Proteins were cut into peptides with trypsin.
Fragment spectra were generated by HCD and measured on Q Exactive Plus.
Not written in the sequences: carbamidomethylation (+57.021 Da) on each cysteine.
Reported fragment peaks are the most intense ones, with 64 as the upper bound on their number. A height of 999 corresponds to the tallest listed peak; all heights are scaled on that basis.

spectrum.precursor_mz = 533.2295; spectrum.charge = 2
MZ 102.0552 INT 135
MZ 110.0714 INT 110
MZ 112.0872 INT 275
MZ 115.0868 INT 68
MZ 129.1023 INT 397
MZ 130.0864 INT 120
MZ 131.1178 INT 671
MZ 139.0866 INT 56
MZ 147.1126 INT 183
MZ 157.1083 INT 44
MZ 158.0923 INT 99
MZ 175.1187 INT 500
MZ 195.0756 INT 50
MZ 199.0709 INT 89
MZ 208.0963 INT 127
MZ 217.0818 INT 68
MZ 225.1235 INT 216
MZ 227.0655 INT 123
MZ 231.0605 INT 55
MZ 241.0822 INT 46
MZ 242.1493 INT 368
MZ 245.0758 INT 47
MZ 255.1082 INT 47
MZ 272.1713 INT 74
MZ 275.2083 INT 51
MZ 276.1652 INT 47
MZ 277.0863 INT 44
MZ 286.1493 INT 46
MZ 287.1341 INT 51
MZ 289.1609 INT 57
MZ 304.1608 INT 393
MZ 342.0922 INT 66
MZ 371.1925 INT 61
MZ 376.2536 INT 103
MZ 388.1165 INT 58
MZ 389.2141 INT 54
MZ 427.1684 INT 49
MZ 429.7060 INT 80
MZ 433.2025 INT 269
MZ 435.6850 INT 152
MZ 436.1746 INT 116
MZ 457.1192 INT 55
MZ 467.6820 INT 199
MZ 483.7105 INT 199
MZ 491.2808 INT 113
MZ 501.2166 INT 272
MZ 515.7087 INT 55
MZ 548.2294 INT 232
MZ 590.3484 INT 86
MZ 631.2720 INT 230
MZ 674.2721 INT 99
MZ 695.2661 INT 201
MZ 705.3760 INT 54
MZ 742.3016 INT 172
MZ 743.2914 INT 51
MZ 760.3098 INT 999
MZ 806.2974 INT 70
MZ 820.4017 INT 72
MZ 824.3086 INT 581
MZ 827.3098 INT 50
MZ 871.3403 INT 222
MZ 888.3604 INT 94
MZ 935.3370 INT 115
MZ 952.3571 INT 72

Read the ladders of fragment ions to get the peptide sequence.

The precursor appears at m/z 533.2295 with charge 2+; its neutral mass is 1064.444 Da.

y ions read from the C-terminal end; the starting point is water plus a proton (19.018):
y1 175.1187: +156.1009 = R
y2 304.1608: +129.0421 = E
y3 433.2025: +129.0417 = E
y4 548.2294: +115.0269 = D
y5 695.2661: +147.0367 = M(+15.99)
y6 824.3086: +129.0425 = E
y7 952.3571: +128.0485 = Q
MH+ exceeds the last y ion by 113.09, corresponding to L/I

Series: b; read from: N-terminus; start: a proton (1.007):
b2 242.1493: +241.1420 = a gap that fits L/I + Q (order open)
b3 371.1925: +129.0432 = E

LQEM(ox)DEER is the matched peptide, and its calculated mass is 1064.444 Da. The steps do not tell L from I, so the letters chosen there are not shown by the ladders.

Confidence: almost certain, 99%
Assigned peaks: 102.0552 is imm(E) | 112.0872 is imm(R-NH3) | 157.1083 is y(1)-H2O | 158.0923 is y(1)-NH3 | 175.1187 is y(1) | 225.1235 is b(2)-NH3 | 242.1493 is b(2) | 286.1493 is y(2)-H2O | 287.1341 is y(2)-NH3 | 304.1608 is y(2) | 371.1925 is b(3) | 433.2025 is y(3) | 467.6820 is y(7)-H2O^2 | 548.2294 is y(4) | 695.2661 is y(5) | 760.3098 is y(6)-CH4SO | 806.2974 is y(6)-H2O | 824.3086 is y(6) | 935.3370 is y(7)-NH3 | 952.3571 is y(7)